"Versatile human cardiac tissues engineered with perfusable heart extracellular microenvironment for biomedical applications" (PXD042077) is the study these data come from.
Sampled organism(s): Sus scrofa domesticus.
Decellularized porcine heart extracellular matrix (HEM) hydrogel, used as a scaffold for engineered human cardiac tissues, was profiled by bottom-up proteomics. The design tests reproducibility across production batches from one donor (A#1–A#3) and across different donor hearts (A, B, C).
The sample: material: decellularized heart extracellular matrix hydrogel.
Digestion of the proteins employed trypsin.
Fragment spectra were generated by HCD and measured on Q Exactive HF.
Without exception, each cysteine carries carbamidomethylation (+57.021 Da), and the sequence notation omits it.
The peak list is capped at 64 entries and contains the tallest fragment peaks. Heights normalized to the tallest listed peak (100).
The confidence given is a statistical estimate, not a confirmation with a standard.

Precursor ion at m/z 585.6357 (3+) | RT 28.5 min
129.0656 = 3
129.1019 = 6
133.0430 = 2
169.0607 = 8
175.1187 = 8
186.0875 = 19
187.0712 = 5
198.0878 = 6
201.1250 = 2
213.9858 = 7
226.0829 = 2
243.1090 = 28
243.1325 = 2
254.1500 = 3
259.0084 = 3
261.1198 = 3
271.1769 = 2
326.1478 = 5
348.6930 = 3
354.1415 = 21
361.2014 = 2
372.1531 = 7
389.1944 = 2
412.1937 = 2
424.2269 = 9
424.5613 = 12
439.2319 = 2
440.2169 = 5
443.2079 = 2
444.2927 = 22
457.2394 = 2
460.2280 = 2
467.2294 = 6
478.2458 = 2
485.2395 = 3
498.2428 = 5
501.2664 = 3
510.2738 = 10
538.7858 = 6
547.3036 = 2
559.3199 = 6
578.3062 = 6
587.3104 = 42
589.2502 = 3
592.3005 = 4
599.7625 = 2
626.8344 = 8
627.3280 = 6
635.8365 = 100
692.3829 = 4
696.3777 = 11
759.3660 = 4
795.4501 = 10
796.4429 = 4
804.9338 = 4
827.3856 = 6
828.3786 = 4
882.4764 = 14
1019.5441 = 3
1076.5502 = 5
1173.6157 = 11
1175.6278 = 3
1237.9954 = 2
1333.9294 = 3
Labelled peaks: y1 at 175.1187; y4 at 444.2927; y5 at 559.3199; y6 at 696.3777; y6++ at 348.6930; y7 at 795.4501; y8 at 882.4764; y9 at 1019.5441; y9++ at 510.2738; y10 at 1076.5502; y10++ at 538.7858; y11 at 1173.6157; y11++ at 587.3104; y12++ at 635.8365; y13++ at 692.3829; b2 at 187.0712; b4 at 372.1531; b5 at 485.2395; y2-NH3 at 271.1769; y9-H2O++ at 501.2664; y11-H2O++ at 578.3062; y12-H2O++ at 626.8344; y12-NH3++ at 627.3280; b2-H2O at 169.0607; b3-H2O at 226.0829; b4-H2O at 354.1415; b5-H2O at 467.2294; a5 at 457.2394; GQ internal at 186.0875; GGQ internal at 243.1090; PPGH internal at 389.1944
Candidate: EGGQLPPGHSVHDGVLR
Confidence: 99%
Runners-up: -
Mods: none | Chemical formula: C75H119N25O24 | Error: -0.4 ppm | Intensity explained: 75% | Cleavages seen: 12 of 16 | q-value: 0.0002 | Stretches of unproven order: E1-G2, G3-Q4, G14-L16